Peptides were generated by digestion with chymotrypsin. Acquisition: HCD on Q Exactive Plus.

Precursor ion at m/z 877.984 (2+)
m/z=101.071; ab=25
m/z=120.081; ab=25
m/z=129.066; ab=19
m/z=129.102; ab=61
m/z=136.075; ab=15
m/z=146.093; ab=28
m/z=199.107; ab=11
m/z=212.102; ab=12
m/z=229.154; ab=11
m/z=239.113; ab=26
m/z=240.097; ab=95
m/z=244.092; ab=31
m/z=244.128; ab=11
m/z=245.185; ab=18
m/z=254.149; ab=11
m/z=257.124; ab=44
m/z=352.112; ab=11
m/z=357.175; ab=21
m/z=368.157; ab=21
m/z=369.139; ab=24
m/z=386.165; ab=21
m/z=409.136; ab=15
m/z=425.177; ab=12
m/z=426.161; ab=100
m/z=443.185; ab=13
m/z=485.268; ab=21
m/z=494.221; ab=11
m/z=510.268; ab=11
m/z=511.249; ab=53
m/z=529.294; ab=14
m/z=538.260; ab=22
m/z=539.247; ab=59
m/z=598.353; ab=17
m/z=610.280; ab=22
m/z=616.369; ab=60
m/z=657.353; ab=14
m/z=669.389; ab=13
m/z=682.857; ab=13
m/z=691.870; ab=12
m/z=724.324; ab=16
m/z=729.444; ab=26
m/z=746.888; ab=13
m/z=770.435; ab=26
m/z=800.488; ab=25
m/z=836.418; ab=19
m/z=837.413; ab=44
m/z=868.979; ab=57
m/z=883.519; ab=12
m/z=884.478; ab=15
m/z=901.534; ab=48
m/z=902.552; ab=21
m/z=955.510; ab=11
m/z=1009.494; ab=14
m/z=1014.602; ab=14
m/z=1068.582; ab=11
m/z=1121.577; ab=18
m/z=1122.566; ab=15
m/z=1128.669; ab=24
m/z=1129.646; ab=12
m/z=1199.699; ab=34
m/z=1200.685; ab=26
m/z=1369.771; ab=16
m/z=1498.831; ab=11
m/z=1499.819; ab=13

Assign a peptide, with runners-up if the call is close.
{"QQEGIANITALKDQLL": "99%"}

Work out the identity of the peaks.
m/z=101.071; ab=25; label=a1
m/z=120.081; ab=25; label=n/a
m/z=129.066; ab=19; label=n/a
m/z=129.102; ab=61; label=n/a
m/z=136.075; ab=15; label=n/a
m/z=146.093; ab=28; label=n/a
m/z=199.107; ab=11; label=n/a
m/z=212.102; ab=12; label=n/a
m/z=229.154; ab=11; label=n/a
m/z=239.113; ab=26; label=b2-H2O
m/z=240.097; ab=95; label=b2-NH3
m/z=244.092; ab=31; label=int. DQ
m/z=244.128; ab=11; label=int. KD
m/z=245.185; ab=18; label=y2
m/z=254.149; ab=11; label=n/a
m/z=257.124; ab=44; label=b2
m/z=352.112; ab=11; label=n/a
m/z=357.175; ab=21; label=int. DQL
m/z=368.157; ab=21; label=b3-H2O
m/z=369.139; ab=24; label=b3-NH3
m/z=386.165; ab=21; label=b3
m/z=409.136; ab=15; label=n/a
m/z=425.177; ab=12; label=b4-H2O
m/z=426.161; ab=100; label=b4-NH3
m/z=443.185; ab=13; label=b4
m/z=485.268; ab=21; label=int. LKDQ
m/z=494.221; ab=11; label=n/a
m/z=510.268; ab=11; label=n/a
m/z=511.249; ab=53; label=n/a
m/z=529.294; ab=14; label=n/a
m/z=538.260; ab=22; label=b5-H2O
m/z=539.247; ab=59; label=b5-NH3
m/z=598.353; ab=17; label=y5-H2O
m/z=610.280; ab=22; label=b6-NH3
m/z=616.369; ab=60; label=y5
m/z=657.353; ab=14; label=n/a
m/z=669.389; ab=13; label=n/a
m/z=682.857; ab=13; label=b13-H2O^2
m/z=691.870; ab=12; label=b13^2
m/z=724.324; ab=16; label=b7-NH3
m/z=729.444; ab=26; label=y6
m/z=746.888; ab=13; label=b14-H2O^2
m/z=770.435; ab=26; label=n/a
m/z=800.488; ab=25; label=y7
m/z=836.418; ab=19; label=b8-H2O
m/z=837.413; ab=44; label=b8-NH3
m/z=868.979; ab=57; label=parent-H2O^2
m/z=883.519; ab=12; label=y8-H2O
m/z=884.478; ab=15; label=n/a
m/z=901.534; ab=48; label=y8
m/z=902.552; ab=21; label=n/a
m/z=955.510; ab=11; label=n/a
m/z=1009.494; ab=14; label=b10-NH3
m/z=1014.602; ab=14; label=y9
m/z=1068.582; ab=11; label=n/a
m/z=1121.577; ab=18; label=b11-H2O
m/z=1122.566; ab=15; label=b11-NH3
m/z=1128.669; ab=24; label=y10
m/z=1129.646; ab=12; label=n/a
m/z=1199.699; ab=34; label=y11
m/z=1200.685; ab=26; label=n/a
m/z=1369.771; ab=16; label=n/a
m/z=1498.831; ab=11; label=y14
m/z=1499.819; ab=13; label=n/a

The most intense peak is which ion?
The peak at m/z 426.161 is assigned to b4-NH3, which represents the first 4 residues (QQEG), charge 1+ after loss of ammonia.